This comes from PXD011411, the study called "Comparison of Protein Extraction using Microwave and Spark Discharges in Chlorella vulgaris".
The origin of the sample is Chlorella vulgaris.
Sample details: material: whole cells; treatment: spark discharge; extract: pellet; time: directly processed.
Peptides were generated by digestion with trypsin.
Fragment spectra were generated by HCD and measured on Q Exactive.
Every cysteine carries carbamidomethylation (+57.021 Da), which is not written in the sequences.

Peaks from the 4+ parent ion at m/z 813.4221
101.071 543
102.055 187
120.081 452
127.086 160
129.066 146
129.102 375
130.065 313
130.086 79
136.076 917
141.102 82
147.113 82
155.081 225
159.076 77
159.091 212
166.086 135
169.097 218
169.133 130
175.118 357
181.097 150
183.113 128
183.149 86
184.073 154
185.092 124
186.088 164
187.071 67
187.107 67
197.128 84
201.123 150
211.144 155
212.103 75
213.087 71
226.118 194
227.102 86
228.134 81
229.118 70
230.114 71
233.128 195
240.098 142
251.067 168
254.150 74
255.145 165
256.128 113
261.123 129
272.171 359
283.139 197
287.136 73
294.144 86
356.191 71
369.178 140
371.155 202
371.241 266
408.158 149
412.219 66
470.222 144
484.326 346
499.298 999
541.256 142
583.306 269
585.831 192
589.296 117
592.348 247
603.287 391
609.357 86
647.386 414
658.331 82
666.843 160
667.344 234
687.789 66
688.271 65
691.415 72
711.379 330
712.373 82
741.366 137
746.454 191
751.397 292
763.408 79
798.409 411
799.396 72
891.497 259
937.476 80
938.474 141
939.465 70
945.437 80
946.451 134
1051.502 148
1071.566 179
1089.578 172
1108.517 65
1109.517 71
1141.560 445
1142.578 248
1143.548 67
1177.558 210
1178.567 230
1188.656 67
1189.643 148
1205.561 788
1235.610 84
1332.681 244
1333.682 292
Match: GPQPVIVEAPTVVTAGTEVTVPYM[+15.9949]SPDPVQR - good, 90%
Modifications: oxidation on M24; Chemical formula: C144H232N36O47S; Monoisotopic mass: 3249.6591 Da; Mass error: +0.1 ppm; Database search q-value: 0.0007; Species: Chlorella vulgaris; Stretches of unproven order: G1-P2, P4-I6, E8-A9, P10-T11, V13-V21, P26-D27, P28-Q30
Ion assignments: 101.07 imm(Q), 102.06 imm(E), 127.09 a2, 136.08 imm(Y), 155.08 b2, 175.12 y1, 212.10 int TAG-H2O, 230.11 int TAG, 255.15 a3, 283.14 b3, 356.19 y6²⁺, 408.16 int PYM[+15.9949], 499.30 y4, 592.35 b6, 603.29 y10²⁺, 609.36 int PVIVEA, 691.42 b7, 711.38 y6, 798.41 y7, 891.50 b9, 945.44 y8, 1071.57 b11-H2O, 1089.58 b11, 1108.52 y9, 1109.52 y9 iso1, 1141.56 y10-CH4SO, 1188.66 b12, 1205.56 y10